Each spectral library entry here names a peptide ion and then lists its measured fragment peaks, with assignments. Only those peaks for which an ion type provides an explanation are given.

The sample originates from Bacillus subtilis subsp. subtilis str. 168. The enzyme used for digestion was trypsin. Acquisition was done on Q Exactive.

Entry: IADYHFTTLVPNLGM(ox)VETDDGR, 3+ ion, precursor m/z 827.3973
moz:104.053; i:125; ion:imm M
moz:110.072; i:196; ion:imm H
moz:120.081; i:137; ion:imm F
moz:136.076; i:297; ion:imm Y
moz:175.119; i:122; ion:y1
moz:184.108; i:124; ion:int. PN-CO
moz:212.103; i:1000; ion:int. PN
moz:215.139; i:116; ion:int. TL
moz:232.141; i:596; ion:y2
moz:325.187; i:232; ion:int. PNL
moz:347.168; i:194; ion:y3
moz:529.243; i:97; ion:int. PNLGM(ox)
moz:563.241; i:194; ion:y5
moz:600.278; i:237; ion:b5
moz:692.283; i:405; ion:y6
moz:747.352; i:186; ion:b6
moz:791.351; i:375; ion:y7
moz:848.393; i:115; ion:b7
moz:932.436; i:289; ion:y17-NH3++
moz:949.448; i:276; ion:b8
moz:995.404; i:407; ion:y9
moz:1044.511; i:631; ion:b9-H2O
moz:1062.526; i:354; ion:b9
moz:1108.481; i:93; ion:y10
moz:1143.572; i:102; ion:b10-H2O
moz:1158.540; i:87; ion:y11-CH4SO
moz:1161.592; i:692; ion:b10
moz:1255.585; i:339; ion:y12-CH4SO
moz:1319.589; i:576; ion:y12
Conf.: secure, 99%